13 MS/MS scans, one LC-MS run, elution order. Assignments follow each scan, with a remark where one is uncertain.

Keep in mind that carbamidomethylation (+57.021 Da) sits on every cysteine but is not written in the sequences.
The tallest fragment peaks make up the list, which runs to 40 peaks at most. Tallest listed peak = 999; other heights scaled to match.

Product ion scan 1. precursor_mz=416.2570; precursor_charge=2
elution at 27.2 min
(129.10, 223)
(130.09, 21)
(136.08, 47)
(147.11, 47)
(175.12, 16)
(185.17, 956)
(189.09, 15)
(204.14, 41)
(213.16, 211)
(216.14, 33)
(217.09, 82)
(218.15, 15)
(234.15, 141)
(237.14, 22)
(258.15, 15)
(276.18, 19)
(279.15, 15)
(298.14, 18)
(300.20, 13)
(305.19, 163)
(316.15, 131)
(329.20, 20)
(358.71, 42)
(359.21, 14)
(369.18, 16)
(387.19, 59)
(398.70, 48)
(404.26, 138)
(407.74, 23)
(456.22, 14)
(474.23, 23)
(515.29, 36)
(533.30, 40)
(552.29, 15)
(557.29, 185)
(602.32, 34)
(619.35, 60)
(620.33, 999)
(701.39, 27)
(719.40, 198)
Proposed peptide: LVGGTSVAK
Confidence in the match: more likely than not, 80%
Close rivals: none of these [less likely, 20%]
Precursor neutral mass: 830.499 Da
Assignments:
(129.10, 223) [y1-H2O]
(130.09, 21) [y1-NH3]
(136.08, 47) [n/a]
(147.11, 47) [y1]
(175.12, 16) [n/a]
(185.17, 956) [a2]
(189.09, 15) [n/a]
(204.14, 41) [n/a]
(213.16, 211) [b2]
(216.14, 33) [n/a]
(217.09, 82) [n/a]
(218.15, 15) [y2]
(234.15, 141) [n/a]
(237.14, 22) [n/a]
(258.15, 15) [int SVA]
(276.18, 19) [n/a]
(279.15, 15) [n/a]
(298.14, 18) [n/a]
(300.20, 13) [y3-NH3]
(305.19, 163) [n/a]
(316.15, 131) [n/a]
(329.20, 20) [n/a]
(358.71, 42) [n/a]
(359.21, 14) [n/a]
(369.18, 16) [n/a]
(387.19, 59) [n/a]
(398.70, 48) [n/a]
(404.26, 138) [y4]
(407.74, 23) [p-NH3^2]
(456.22, 14) [n/a]
(474.23, 23) [n/a]
(515.29, 36) [b6]
(533.30, 40) [n/a]
(552.29, 15) [n/a]
(557.29, 185) [n/a]
(602.32, 34) [y7-NH3]
(619.35, 60) [y7]
(620.33, 999) [n/a]
(701.39, 27) [y8-NH3]
(719.40, 198) [n/a]

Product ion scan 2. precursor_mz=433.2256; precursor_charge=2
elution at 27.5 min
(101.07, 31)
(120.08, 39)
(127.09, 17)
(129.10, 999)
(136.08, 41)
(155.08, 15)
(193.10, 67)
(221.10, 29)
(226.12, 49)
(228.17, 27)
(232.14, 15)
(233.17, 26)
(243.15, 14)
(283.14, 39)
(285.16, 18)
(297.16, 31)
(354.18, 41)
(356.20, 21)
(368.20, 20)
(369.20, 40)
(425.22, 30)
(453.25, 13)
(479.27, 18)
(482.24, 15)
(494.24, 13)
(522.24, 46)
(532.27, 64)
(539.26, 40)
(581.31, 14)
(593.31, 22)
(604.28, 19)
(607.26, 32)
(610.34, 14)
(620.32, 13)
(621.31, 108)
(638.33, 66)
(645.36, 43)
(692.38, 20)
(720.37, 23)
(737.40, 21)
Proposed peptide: unknown
Precursor neutral mass: 864.437 Da

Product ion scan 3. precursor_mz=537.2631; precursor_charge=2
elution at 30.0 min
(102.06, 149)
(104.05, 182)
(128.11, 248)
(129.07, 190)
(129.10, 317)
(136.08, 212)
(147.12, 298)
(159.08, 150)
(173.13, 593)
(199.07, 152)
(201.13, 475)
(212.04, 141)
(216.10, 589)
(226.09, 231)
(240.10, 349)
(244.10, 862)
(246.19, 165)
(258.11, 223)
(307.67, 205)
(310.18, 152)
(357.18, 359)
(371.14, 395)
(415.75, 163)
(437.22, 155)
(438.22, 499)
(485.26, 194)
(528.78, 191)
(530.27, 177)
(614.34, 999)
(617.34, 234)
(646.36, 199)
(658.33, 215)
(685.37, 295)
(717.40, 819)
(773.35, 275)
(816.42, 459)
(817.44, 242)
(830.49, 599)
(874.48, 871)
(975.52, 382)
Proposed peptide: none found
Precursor neutral mass: 1072.512 Da

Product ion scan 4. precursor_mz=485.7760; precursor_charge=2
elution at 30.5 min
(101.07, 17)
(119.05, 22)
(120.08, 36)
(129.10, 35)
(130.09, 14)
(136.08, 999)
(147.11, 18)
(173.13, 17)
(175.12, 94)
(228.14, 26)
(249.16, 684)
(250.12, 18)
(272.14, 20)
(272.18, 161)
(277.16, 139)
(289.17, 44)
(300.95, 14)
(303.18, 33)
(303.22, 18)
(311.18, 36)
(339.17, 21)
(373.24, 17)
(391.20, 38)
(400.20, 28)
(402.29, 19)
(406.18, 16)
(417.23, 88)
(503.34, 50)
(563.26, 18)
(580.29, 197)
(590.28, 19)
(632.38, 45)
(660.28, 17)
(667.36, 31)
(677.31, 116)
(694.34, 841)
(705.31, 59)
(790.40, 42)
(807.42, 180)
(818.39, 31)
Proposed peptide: (pyro)-QNIETVKR
Confidence in the match: highly likely, 90%
Calculated monoisotopic mass: 969.5243 Da; Explained intensity: 7%; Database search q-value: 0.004; Species: Brochothrix thermosphacta; Precursor neutral mass: 969.537 Da
Assignments:
(101.07, 17) [imm. Q]
(119.05, 22) [n/a]
(120.08, 36) [n/a]
(129.10, 35) [n/a]
(130.09, 14) [n/a]
(136.08, 999) [n/a]
(147.11, 18) [n/a]
(173.13, 17) [n/a]
(175.12, 94) [y1]
(228.14, 26) [n/a]
(249.16, 684) [n/a]
(250.12, 18) [n/a]
(272.14, 20) [n/a]
(272.18, 161) [n/a]
(277.16, 139) [n/a]
(289.17, 44) [n/a]
(300.95, 14) [n/a]
(303.18, 33) [n/a]
(303.22, 18) [y2]
(311.18, 36) [a3]
(339.17, 21) [b3]
(373.24, 17) [y6^2]
(391.20, 38) [n/a]
(400.20, 28) [n/a]
(402.29, 19) [y3]
(406.18, 16) [n/a]
(417.23, 88) [n/a]
(503.34, 50) [y4]
(563.26, 18) [n/a]
(580.29, 197) [n/a]
(590.28, 19) [n/a]
(632.38, 45) [y5]
(660.28, 17) [n/a]
(667.36, 31) [n/a]
(677.31, 116) [n/a]
(694.34, 841) [n/a]
(705.31, 59) [n/a]
(790.40, 42) [n/a]
(807.42, 180) [n/a]
(818.39, 31) [n/a]

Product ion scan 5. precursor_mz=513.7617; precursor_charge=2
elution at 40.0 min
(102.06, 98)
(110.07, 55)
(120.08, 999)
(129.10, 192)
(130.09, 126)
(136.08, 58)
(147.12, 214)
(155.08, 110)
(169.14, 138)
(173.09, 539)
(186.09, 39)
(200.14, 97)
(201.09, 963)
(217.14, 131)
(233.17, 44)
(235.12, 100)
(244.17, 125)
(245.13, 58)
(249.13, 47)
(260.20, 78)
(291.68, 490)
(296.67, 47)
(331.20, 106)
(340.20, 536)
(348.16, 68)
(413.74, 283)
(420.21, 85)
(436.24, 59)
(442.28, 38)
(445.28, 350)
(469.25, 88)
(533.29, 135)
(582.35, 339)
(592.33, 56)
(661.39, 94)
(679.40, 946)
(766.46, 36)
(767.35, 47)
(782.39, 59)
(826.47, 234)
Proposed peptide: LMEM(ox)YVPK
Confidence in the match: highly likely, 90%
Calculated monoisotopic mass: 1025.4926 Da; Explained intensity: 9%; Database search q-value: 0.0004; Species: Brochothrix thermosphacta; Precursor neutral mass: 1025.509 Da
Assignments:
(102.06, 98) [n/a]
(110.07, 55) [n/a]
(120.08, 999) [n/a]
(129.10, 192) [n/a]
(130.09, 126) [y1-NH3]
(136.08, 58) [imm. Y]
(147.12, 214) [y1]
(155.08, 110) [n/a]
(169.14, 138) [n/a]
(173.09, 539) [n/a]
(186.09, 39) [n/a]
(200.14, 97) [n/a]
(201.09, 963) [n/a]
(217.14, 131) [a2]
(233.17, 44) [n/a]
(235.12, 100) [n/a]
(244.17, 125) [y2]
(245.13, 58) [b2]
(249.13, 47) [n/a]
(260.20, 78) [n/a]
(291.68, 490) [n/a]
(296.67, 47) [n/a]
(331.20, 106) [n/a]
(340.20, 536) [n/a]
(348.16, 68) [n/a]
(413.74, 283) [n/a]
(420.21, 85) [n/a]
(436.24, 59) [n/a]
(442.28, 38) [n/a]
(445.28, 350) [n/a]
(469.25, 88) [n/a]
(533.29, 135) [n/a]
(582.35, 339) [n/a]
(592.33, 56) [n/a]
(661.39, 94) [n/a]
(679.40, 946) [n/a]
(766.46, 36) [n/a]
(767.35, 47) [n/a]
(782.39, 59) [y6]
(826.47, 234) [n/a]

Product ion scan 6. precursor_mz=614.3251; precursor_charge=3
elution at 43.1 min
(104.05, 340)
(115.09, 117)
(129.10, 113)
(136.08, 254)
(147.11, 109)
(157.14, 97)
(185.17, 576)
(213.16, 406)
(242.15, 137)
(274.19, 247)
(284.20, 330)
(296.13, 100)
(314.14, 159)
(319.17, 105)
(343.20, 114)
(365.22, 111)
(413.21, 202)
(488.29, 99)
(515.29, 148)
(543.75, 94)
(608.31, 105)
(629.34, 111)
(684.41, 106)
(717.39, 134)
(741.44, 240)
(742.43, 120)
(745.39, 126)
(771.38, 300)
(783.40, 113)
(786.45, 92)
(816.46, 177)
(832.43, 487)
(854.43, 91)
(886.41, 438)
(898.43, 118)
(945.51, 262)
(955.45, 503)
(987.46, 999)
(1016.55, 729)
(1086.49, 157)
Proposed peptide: MTVGHVTQVM(ox)GPVVDVR
Confidence in the match: highly likely, 90%
Calculated monoisotopic mass: 1839.9335 Da; Explained intensity: 12%; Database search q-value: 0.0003; Species: Brochothrix thermosphacta; Precursor neutral mass: 1839.953 Da
Assignments:
(104.05, 340) [imm. M]
(115.09, 117) [n/a]
(129.10, 113) [n/a]
(136.08, 254) [n/a]
(147.11, 109) [n/a]
(157.14, 97) [n/a]
(185.17, 576) [n/a]
(213.16, 406) [n/a]
(242.15, 137) [n/a]
(274.19, 247) [y2]
(284.20, 330) [n/a]
(296.13, 100) [n/a]
(314.14, 159) [n/a]
(319.17, 105) [n/a]
(343.20, 114) [n/a]
(365.22, 111) [n/a]
(413.21, 202) [n/a]
(488.29, 99) [y4]
(515.29, 148) [n/a]
(543.75, 94) [n/a]
(608.31, 105) [n/a]
(629.34, 111) [n/a]
(684.41, 106) [y6]
(717.39, 134) [n/a]
(741.44, 240) [y7]
(742.43, 120) [n/a]
(745.39, 126) [n/a]
(771.38, 300) [n/a]
(783.40, 113) [n/a]
(786.45, 92) [n/a]
(816.46, 177) [n/a]
(832.43, 487) [n/a]
(854.43, 91) [b8]
(886.41, 438) [n/a]
(898.43, 118) [n/a]
(945.51, 262) [n/a]
(955.45, 503) [n/a]
(987.46, 999) [n/a]
(1016.55, 729) [n/a]
(1086.49, 157) [n/a]
Apparently also in the isolation window: AGITDYNEFAK/2 at m/z 614.81, with y1 147.11, b3 242.15, b4 343.20, y3 365.22, y5 608.31, y6 771.38, y7 886.41, y8 987.46

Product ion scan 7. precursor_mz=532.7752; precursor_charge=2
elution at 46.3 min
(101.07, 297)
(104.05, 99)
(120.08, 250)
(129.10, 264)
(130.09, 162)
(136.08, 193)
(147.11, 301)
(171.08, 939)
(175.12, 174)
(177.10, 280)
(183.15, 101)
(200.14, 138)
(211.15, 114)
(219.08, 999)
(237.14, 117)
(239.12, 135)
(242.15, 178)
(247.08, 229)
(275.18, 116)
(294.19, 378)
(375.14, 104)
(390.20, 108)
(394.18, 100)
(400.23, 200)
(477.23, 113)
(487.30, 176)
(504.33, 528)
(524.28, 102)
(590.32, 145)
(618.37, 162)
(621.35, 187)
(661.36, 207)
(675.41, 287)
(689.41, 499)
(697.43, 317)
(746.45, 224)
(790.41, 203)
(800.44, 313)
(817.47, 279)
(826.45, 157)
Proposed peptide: none found
Precursor neutral mass: 1063.536 Da

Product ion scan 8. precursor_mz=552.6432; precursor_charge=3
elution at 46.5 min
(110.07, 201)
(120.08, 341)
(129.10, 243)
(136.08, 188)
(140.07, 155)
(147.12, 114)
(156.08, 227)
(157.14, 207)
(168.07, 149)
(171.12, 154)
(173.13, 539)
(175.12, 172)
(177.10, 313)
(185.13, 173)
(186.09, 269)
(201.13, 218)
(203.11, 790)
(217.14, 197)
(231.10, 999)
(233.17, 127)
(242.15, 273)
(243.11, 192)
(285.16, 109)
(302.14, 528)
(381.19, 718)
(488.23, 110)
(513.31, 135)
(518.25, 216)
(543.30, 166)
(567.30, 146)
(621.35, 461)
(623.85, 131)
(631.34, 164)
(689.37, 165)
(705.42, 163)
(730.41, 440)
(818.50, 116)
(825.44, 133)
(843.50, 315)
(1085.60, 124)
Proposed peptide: not identified
Precursor neutral mass: 1654.908 Da

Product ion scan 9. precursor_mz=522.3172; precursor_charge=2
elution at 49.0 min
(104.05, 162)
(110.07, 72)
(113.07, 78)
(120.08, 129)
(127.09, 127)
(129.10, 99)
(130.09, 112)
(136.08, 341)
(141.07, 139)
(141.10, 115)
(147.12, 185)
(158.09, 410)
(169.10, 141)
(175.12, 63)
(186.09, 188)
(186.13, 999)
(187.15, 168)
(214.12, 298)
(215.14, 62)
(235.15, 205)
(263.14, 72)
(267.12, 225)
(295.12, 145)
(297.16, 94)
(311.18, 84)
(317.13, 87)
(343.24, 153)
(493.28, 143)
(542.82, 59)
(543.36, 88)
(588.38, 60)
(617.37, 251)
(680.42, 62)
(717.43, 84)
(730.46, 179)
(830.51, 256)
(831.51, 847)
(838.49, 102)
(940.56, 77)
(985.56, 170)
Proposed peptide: NVLEITNLK
Confidence in the match: highly likely, 85%
Close rivals: none of these [less likely, 15%]
Calculated monoisotopic mass: 1042.6023 Da; Explained intensity: 29%; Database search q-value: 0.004; Precursor neutral mass: 1042.620 Da
Assignments:
(104.05, 162) [n/a]
(110.07, 72) [n/a]
(113.07, 78) [n/a]
(120.08, 129) [n/a]
(127.09, 127) [n/a]
(129.10, 99) [y1-H2O]
(130.09, 112) [y1-NH3]
(136.08, 341) [n/a]
(141.07, 139) [n/a]
(141.10, 115) [n/a]
(147.12, 185) [y1]
(158.09, 410) [n/a]
(169.10, 141) [n/a]
(175.12, 63) [n/a]
(186.09, 188) [n/a]
(186.13, 999) [a2]
(187.15, 168) [n/a]
(214.12, 298) [b2]
(215.14, 62) [n/a]
(235.15, 205) [n/a]
(263.14, 72) [n/a]
(267.12, 225) [n/a]
(295.12, 145) [n/a]
(297.16, 94) [n/a]
(311.18, 84) [n/a]
(317.13, 87) [n/a]
(343.24, 153) [n/a]
(493.28, 143) [n/a]
(542.82, 59) [n/a]
(543.36, 88) [n/a]
(588.38, 60) [y5]
(617.37, 251) [n/a]
(680.42, 62) [n/a]
(717.43, 84) [y6]
(730.46, 179) [n/a]
(830.51, 256) [y7]
(831.51, 847) [n/a]
(838.49, 102) [n/a]
(940.56, 77) [n/a]
(985.56, 170) [n/a]
Apparently also in the isolation window: NAMYVFSAHSLPVK/3 at m/z 521.95, with b2 186.09, b3 317.13, y3 343.24, y5 543.36, y6 680.42, y8 838.49, y9 985.56

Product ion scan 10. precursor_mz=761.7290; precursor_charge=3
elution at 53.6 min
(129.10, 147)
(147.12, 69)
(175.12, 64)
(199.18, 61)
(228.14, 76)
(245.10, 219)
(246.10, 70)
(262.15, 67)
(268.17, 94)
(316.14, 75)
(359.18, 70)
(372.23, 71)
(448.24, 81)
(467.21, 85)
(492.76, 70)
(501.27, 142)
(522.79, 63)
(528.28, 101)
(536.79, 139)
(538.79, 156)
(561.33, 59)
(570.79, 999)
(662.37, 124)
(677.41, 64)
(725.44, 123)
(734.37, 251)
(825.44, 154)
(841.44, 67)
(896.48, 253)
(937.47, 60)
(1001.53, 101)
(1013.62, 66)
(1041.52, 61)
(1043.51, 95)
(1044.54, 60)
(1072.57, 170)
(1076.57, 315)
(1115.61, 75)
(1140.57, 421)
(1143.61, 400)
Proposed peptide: ANSGHPGLPLGAAPM(ox)AYTLWSR
Confidence in the match: almost certain, 99%
Calculated monoisotopic mass: 2282.1266 Da; Explained intensity: 80%; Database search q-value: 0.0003; Species: Brochothrix thermosphacta; Precursor neutral mass: 2282.165 Da
Assignments:
(129.10, 147) [n/a]
(147.12, 69) [n/a]
(175.12, 64) [y1]
(199.18, 61) [n/a]
(228.14, 76) [n/a]
(245.10, 219) [int PM(ox)]
(246.10, 70) [n/a]
(262.15, 67) [y2]
(268.17, 94) [int PGL]
(316.14, 75) [int APM(ox)]
(359.18, 70) [n/a]
(372.23, 71) [n/a]
(448.24, 81) [y3]
(467.21, 85) [b5]
(492.76, 70) [b11-NH3^2]
(501.27, 142) [b11^2]
(522.79, 63) [n/a]
(528.28, 101) [b12-NH3^2]
(536.79, 139) [b12^2]
(538.79, 156) [y9-CH4SO^2]
(561.33, 59) [n/a]
(570.79, 999) [y9^2]
(662.37, 124) [y5]
(677.41, 64) [n/a]
(725.44, 123) [n/a]
(734.37, 251) [b8]
(825.44, 154) [y6]
(841.44, 67) [n/a]
(896.48, 253) [y7]
(937.47, 60) [n/a]
(1001.53, 101) [b11]
(1013.62, 66) [n/a]
(1041.52, 61) [n/a]
(1043.51, 95) [y8]
(1044.54, 60) [n/a]
(1072.57, 170) [b12]
(1076.57, 315) [y9-CH4SO]
(1115.61, 75) [a13]
(1140.57, 421) [y9]
(1143.61, 400) [b13]

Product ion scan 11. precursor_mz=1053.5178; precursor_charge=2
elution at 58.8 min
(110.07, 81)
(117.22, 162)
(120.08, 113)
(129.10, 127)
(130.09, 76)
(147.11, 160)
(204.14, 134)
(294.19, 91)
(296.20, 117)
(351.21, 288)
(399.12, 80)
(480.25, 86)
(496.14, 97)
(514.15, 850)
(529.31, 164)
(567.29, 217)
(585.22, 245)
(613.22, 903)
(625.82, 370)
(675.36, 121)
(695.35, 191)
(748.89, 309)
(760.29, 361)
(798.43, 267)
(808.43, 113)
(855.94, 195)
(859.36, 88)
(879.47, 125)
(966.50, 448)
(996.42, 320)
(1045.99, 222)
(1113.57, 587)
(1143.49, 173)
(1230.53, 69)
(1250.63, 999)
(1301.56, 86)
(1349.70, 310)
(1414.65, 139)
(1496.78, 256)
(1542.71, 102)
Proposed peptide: VTIFSTCLVDM(ox)M(ox)FPEVGK
Confidence in the match: about even, 60%
Close rivals: none of these [about even, 40%]
Precursor neutral mass: 2105.021 Da
Assignments:
(110.07, 81) [n/a]
(117.22, 162) [n/a]
(120.08, 113) [imm. F]
(129.10, 127) [n/a]
(130.09, 76) [y1-NH3]
(147.11, 160) [y1]
(204.14, 134) [y2]
(294.19, 91) [n/a]
(296.20, 117) [b3-H2O]
(351.21, 288) [n/a]
(399.12, 80) [n/a]
(480.25, 86) [n/a]
(496.14, 97) [n/a]
(514.15, 850) [n/a]
(529.31, 164) [y5]
(567.29, 217) [n/a]
(585.22, 245) [n/a]
(613.22, 903) [n/a]
(625.82, 370) [n/a]
(675.36, 121) [n/a]
(695.35, 191) [n/a]
(748.89, 309) [n/a]
(760.29, 361) [n/a]
(798.43, 267) [n/a]
(808.43, 113) [n/a]
(855.94, 195) [n/a]
(859.36, 88) [n/a]
(879.47, 125) [n/a]
(966.50, 448) [n/a]
(996.42, 320) [n/a]
(1045.99, 222) [n/a]
(1113.57, 587) [n/a]
(1143.49, 173) [n/a]
(1230.53, 69) [n/a]
(1250.63, 999) [n/a]
(1301.56, 86) [n/a]
(1349.70, 310) [n/a]
(1414.65, 139) [n/a]
(1496.78, 256) [n/a]
(1542.71, 102) [n/a]

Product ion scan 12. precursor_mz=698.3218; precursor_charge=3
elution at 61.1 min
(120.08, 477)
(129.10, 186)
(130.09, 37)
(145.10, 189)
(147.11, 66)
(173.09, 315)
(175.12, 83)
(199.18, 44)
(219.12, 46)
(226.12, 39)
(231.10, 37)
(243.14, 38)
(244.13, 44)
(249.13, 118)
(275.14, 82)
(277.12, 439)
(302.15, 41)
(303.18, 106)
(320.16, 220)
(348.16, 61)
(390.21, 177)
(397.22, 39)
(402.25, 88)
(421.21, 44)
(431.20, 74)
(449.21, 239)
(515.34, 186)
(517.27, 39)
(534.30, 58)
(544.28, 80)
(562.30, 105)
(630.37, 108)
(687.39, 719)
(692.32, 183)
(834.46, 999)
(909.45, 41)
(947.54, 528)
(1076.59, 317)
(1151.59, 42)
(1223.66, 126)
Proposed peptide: none found
Precursor neutral mass: 2091.944 Da

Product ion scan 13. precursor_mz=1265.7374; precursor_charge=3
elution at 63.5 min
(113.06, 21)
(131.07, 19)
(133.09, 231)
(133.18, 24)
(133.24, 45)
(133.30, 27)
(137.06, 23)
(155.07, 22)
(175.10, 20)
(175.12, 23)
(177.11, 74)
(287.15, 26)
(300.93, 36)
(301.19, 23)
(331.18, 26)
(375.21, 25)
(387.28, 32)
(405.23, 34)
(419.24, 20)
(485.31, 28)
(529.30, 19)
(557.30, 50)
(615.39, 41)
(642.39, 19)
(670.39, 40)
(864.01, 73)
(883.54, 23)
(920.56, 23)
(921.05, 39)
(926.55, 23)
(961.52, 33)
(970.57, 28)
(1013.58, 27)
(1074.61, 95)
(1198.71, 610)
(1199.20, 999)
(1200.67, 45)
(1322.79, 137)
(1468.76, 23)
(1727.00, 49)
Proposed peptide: no confident match
Precursor neutral mass: 3794.190 Da

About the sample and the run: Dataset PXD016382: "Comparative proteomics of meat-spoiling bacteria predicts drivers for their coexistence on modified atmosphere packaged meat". Recorded for this sample: material: bacterial cells; medium: meat simulation medium; time: exponential growth phase. Enzyme used for proteolysis: trypsin. Fragmentation: HCD; instrument: Q Exactive HF-X.